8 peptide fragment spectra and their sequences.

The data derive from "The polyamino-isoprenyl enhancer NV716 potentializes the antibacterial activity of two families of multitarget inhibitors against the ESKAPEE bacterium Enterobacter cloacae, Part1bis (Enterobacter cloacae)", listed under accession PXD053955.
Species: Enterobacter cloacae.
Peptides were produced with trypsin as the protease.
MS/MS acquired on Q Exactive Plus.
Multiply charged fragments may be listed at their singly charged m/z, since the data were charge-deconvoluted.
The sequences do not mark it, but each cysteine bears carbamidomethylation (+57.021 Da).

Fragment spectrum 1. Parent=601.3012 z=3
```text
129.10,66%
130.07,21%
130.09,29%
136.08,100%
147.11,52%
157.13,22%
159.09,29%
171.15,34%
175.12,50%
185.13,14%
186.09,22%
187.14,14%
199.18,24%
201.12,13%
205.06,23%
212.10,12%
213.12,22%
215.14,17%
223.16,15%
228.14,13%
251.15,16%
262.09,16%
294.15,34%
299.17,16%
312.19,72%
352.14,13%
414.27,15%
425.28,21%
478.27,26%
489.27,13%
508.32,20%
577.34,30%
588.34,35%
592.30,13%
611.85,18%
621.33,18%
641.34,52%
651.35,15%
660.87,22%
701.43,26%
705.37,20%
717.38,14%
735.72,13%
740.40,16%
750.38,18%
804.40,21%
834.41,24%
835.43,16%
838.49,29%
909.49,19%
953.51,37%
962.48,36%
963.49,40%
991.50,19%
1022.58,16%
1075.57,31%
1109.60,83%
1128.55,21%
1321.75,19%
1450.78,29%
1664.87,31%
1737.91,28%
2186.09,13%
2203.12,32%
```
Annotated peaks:
147.11 → y1
489.27 → y4
588.34 → y5
701.43 → y6
838.49 → y7
953.51 → y8
1109.60 → y10
611.85 → y11++
1450.78 → y13
205.06 → b2
352.14 → b3
129.10 → y1-H2O
130.09 → y1-NH3
717.38 → y13-NH3++
Match: M[+15.9949]GFNNLGVDHLVENVK [99%]
Modified residues: oxidation on M1
Monoisotopic mass: 1800.8829 Da
Bonds covered: 10 of 15
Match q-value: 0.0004
Source protein: Dihydroorotate dehydrogenase (quinone) (pyrD, A0A4Q2E839)
Protein positions: 113-128

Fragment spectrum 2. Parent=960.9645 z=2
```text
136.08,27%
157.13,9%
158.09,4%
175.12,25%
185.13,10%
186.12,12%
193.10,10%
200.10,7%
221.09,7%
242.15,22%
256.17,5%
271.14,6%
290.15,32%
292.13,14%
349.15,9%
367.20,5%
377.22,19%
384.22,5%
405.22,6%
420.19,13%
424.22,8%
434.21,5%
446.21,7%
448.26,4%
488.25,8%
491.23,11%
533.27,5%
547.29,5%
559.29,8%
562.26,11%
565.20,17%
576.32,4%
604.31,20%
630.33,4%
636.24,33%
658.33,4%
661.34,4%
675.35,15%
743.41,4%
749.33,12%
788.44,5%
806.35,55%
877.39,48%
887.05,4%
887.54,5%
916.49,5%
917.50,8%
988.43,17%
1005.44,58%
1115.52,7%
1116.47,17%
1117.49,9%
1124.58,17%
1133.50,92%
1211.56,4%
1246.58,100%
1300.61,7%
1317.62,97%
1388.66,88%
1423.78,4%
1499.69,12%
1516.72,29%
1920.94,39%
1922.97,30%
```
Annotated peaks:
175.12 → y1
290.15 → y2
565.20 → y4
636.24 → y5
749.33 → y6
806.35 → y7
877.39 → y8
1005.44 → y9
1133.50 → y10
1246.58 → y11
1317.62 → y12
1388.66 → y13
185.13 → b2
242.15 → b3
405.22 → b4
533.27 → b5
604.31 → b6
675.35 → b7
788.44 → b8
916.49 → b9
158.09 → y1-NH3
1116.47 → y10-NH3
1300.61 → y12-NH3
658.33 → b7-NH3
157.13 → a2
377.22 → a4
576.32 → a6
1920.94 → parent
193.10 → internal-GY-CO
200.10 → internal-QA
221.09 → internal-GY
256.17 → internal-AAL
271.14 → internal-QAA
292.13 → internal-YQ
349.15 → internal-GYQ
384.22 → internal-QAAL
420.19 → internal-AGYQ
434.21 → internal-YQAA
136.08 → imm. Y
1117.49 → y10-NH3 isotope
Match: LAGYQAALQQAGLACDDR [99%]
Modified residues: only the fixed ones
Monoisotopic mass: 1919.9160 Da
Bonds covered: 15 of 17
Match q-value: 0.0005
Source protein: LacI family DNA-binding transcriptional regulator (HWQ14_01950, A0A7H8U9G4)
Protein positions: 203-220

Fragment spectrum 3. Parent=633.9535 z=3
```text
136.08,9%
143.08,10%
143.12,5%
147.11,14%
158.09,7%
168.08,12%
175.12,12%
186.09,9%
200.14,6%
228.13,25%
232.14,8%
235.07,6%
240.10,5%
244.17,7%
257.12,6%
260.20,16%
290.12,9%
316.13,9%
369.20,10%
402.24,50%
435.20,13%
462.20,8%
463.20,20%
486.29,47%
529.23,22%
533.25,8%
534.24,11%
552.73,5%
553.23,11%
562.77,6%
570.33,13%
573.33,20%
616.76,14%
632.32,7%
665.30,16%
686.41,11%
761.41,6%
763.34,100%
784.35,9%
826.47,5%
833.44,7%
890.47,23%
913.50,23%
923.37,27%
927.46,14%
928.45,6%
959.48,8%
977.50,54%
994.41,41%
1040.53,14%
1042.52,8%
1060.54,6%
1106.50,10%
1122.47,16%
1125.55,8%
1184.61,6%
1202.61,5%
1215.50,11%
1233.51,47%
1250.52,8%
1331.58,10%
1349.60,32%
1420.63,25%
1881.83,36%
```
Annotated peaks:
175.12 → y1
232.14 → y2
369.20 → y3
529.23 → y4
763.34 → y6
923.37 → y7
994.41 → y8
1122.47 → y9
1250.52 → y10
1349.60 → y11
1420.63 → y12
784.35 → y13++
186.09 → b2
553.23 → y9-NH3++
1233.51 → y10-NH3
168.08 → b2-H2O
316.13 → b3-NH3
463.20 → b4-NH3
533.25 → b5-H2O
534.24 → b5-NH3
632.32 → b6-H2O
959.48 → b9-H2O
158.09 → a2
200.14 → internal-VQ-CO
228.13 → internal-VQ
257.12 → internal-QQ
Match: QGFFAVQQACPHCHGR [99%]
Modified residues: only the fixed ones
Monoisotopic mass: 1898.8417 Da
Bonds covered: 13 of 15
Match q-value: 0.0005
Source protein: Chaperone protein DnaJ (dnaJ, A0A7H8U950)
Protein positions: 179-194

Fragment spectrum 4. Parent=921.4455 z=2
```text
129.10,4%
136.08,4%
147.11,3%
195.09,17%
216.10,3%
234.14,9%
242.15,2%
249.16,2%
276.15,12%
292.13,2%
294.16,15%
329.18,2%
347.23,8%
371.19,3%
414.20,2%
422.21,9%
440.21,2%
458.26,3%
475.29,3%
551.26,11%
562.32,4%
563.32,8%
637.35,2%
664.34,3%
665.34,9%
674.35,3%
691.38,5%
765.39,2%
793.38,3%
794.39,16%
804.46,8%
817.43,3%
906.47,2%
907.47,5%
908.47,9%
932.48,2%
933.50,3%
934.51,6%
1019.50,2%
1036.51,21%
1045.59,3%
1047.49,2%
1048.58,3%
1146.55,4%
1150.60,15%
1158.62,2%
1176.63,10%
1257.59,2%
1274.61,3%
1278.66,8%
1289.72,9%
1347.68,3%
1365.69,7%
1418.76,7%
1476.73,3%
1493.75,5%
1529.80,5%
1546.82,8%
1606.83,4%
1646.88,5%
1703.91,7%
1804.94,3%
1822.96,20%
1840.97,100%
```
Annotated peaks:
817.43 → y7
1047.49 → y9
1146.55 → y10
1274.61 → y11
440.21 → b3
1257.59 → y11-NH3
551.26 → b4-NH3
249.16 → a2
136.08 → imm. Y
Match: LYYQQVDDTGNALWR [90%]
Modified residues: none
Monoisotopic mass: 1840.8744 Da
Bonds covered: 5 of 14
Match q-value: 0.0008
Source protein: Coproporphyrinogen-III oxidase (hemN, A0A7H8UB94)
Protein positions: 345-359

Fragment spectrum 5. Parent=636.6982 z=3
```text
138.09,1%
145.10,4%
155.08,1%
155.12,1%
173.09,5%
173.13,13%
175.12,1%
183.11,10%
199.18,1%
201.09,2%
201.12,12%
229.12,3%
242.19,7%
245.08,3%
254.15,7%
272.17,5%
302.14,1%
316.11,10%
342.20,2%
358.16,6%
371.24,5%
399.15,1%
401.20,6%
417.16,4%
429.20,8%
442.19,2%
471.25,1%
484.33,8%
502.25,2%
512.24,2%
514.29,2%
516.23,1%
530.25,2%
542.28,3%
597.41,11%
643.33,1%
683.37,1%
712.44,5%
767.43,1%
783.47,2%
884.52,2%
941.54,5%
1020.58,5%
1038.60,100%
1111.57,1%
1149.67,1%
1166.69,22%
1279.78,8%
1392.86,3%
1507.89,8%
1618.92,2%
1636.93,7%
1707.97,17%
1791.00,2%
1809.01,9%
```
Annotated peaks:
175.12 → y1
272.17 → y2
371.24 → y3
484.33 → y4
597.41 → y5
712.44 → y6
783.47 → y7
884.52 → y8
941.54 → y9
1038.60 → y10
1166.69 → y11
1279.78 → y12
1392.86 → y13
1507.89 → y14
1707.97 → y16
1809.01 → y17
201.12 → b2
401.20 → b4
516.23 → b5
1636.93 → b16
1020.58 → y10-H2O
1149.67 → y11-NH3
1791.00 → y17-H2O
183.11 → b2-H2O
254.15 → b3-H2O
173.13 → a2
145.10 → internal-TA-CO
155.08 → internal-PG
173.09 → internal-TA
201.09 → internal-AE
229.12 → internal-DI
242.19 → internal-LK
245.08 → internal-ED
302.14 → internal-TAE
316.11 → internal-AED
342.20 → internal-DIL
358.16 → internal-EDI
417.16 → internal-TAED
429.20 → internal-AEDI
442.19 → internal-PGTAD
471.25 → internal-EDIL
Match: VTAEDILKPGTADILVPR [99%]
Modified residues: none
Monoisotopic mass: 1907.0728 Da
Bonds covered: 16 of 17
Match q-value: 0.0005
Source protein: DNA-directed RNA polymerase subunit beta' (rpoC, A0A7H8UAG5)
Protein positions: 843-860

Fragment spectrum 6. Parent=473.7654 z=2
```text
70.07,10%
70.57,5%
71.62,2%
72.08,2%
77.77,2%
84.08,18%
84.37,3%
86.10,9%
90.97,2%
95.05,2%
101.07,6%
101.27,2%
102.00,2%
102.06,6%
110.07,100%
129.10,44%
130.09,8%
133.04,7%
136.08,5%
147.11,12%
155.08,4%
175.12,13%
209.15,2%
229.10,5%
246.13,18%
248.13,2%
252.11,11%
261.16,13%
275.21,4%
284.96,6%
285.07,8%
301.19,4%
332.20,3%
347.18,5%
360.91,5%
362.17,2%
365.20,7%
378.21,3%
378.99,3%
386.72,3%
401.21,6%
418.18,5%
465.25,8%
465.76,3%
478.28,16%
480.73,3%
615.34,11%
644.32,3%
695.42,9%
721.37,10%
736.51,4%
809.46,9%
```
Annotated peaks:
147.11 → y1
261.16 → y2
332.20 → y3
695.42 → y6
809.46 → y7
252.11 → b2
365.20 → b3
478.28 → b4
615.34 → b5
129.10 → y1-H2O
130.09 → y1-NH3
347.18 → b3-H2O
465.25 → parent-NH3++
84.08 → imm. K-NH3
86.10 → imm. L/I
110.07 → imm. H
Match: HNLLHANK [99%]
Modified residues: none
Monoisotopic mass: 945.5144 Da
Bonds covered: 7 of 7
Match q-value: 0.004
Source protein: Uncharacterized protein (HWQ14_22900, A0A7H8UKB6)
Protein positions: 134-141

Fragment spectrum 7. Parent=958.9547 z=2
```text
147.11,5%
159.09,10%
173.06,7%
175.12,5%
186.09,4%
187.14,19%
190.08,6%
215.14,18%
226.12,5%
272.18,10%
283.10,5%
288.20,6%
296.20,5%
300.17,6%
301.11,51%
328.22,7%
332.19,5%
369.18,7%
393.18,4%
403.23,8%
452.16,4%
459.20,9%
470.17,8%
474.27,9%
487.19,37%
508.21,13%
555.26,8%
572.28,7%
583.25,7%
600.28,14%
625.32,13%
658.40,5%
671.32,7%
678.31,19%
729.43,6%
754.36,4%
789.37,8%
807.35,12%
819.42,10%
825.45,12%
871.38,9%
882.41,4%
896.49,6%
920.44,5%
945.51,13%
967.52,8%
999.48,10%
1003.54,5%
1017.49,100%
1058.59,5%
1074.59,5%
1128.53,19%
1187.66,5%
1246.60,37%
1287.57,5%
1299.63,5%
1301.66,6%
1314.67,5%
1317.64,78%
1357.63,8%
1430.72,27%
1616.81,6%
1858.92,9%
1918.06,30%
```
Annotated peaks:
147.11 → y1
393.18 → y3
508.21 → y4
678.31 → y6
807.35 → y7
920.44 → y8
1017.49 → y9
1246.60 → y11
1317.64 → y12
1430.72 → y13
1616.81 → y14
173.06 → b2
301.11 → b3
487.19 → b4
600.28 → b5
671.32 → b6
999.48 → y9-H2O
1128.53 → y10-NH3
1299.63 → y12-H2O
283.10 → b3-H2O
470.17 → b4-NH3
583.25 → b5-NH3
754.36 → b7-H2O
882.41 → b8-H2O
459.20 → a4
572.28 → a5
186.09 → internal-GQ
226.12 → internal-QP
272.18 → internal-WI-CO
300.17 → internal-WI
625.32 → internal-PLEGLD
159.09 → imm. W
Match: DGQWIATQPLEGLDMDK [99%]
Modified residues: none
Monoisotopic mass: 1915.8986 Da
Bonds covered: 12 of 16
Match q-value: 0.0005

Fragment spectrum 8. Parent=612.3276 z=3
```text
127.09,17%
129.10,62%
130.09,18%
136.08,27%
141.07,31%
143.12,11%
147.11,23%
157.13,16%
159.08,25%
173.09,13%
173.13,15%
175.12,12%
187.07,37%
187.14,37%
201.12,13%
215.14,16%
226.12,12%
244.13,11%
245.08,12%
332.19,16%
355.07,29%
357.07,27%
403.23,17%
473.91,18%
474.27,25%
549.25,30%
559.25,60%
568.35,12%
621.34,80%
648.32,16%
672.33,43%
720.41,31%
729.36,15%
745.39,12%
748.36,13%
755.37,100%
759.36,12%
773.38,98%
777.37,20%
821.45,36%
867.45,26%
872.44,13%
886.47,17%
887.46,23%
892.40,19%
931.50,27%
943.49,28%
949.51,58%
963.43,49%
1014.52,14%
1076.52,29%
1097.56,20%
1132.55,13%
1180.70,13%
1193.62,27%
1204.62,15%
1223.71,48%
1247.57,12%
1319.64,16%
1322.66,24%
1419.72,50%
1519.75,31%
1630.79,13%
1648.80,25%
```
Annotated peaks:
147.11 → y1
332.19 → y3
403.23 → y4
474.27 → y5
621.34 → y6
720.41 → y7
821.45 → y8
949.51 → y10
559.25 → b5
672.33 → b6
773.38 → b7
886.47 → b8
943.49 → b9
1014.52 → b10
129.10 → y1-H2O
130.09 → y1-NH3
931.50 → y10-H2O
755.37 → b7-H2O
1097.56 → b11-H2O
745.39 → a7
141.07 → internal-TG-H2O
159.08 → internal-TG
173.09 → internal-AT
173.13 → internal-TV-CO
187.07 → internal-GE
187.14 → internal-IT-CO
201.12 → internal-TV
215.14 → internal-IT
245.08 → internal-ED
Match: RTGEDITLGATVFAAGQK [99%]
Modified residues: none
Monoisotopic mass: 1833.9585 Da
Bonds covered: 12 of 17
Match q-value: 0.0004